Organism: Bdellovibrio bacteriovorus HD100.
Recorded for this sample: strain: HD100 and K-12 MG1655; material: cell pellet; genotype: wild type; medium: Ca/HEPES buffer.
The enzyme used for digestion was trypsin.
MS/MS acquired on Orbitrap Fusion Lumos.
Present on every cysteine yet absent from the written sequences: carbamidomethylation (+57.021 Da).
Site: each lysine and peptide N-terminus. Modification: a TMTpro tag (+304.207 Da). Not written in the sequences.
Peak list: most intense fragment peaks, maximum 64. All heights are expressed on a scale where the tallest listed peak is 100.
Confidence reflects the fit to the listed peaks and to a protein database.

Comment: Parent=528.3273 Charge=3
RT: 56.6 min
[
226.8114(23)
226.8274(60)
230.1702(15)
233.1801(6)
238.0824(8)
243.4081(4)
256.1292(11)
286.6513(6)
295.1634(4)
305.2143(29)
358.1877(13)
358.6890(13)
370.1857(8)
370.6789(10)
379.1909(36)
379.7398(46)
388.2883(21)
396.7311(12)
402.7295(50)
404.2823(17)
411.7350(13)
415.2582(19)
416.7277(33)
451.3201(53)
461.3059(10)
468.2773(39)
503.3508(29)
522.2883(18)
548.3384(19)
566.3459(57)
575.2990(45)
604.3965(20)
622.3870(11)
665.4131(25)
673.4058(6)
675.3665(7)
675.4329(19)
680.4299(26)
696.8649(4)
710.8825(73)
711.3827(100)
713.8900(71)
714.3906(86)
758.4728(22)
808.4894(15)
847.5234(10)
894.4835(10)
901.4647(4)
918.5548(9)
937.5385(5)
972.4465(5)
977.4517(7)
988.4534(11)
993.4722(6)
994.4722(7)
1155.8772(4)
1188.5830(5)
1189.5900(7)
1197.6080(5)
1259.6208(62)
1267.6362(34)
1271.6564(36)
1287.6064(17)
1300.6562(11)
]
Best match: VVTATAAVDK
Estimated probability: 0.99
PTMs: only the fixed ones
Calculated monoisotopic mass: 1581.9587 Da
Precursor mass error: +0.9 ppm
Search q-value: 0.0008
Species: Bdellovibrio bacteriovorus
Residues whose order the peaks leave open: T5-A6
Matched peaks: 451.3201: y(1), 566.3459: y(2), 665.4131: y(3), 404.2823: b(1), 503.3508: b(2), 604.3965: b(3), 675.4329: b(4), 847.5234: b(6), 918.5548: b(7), 548.3384: y(2)-H2O, 758.4728: b(5)-H2O, 305.2143: tag ion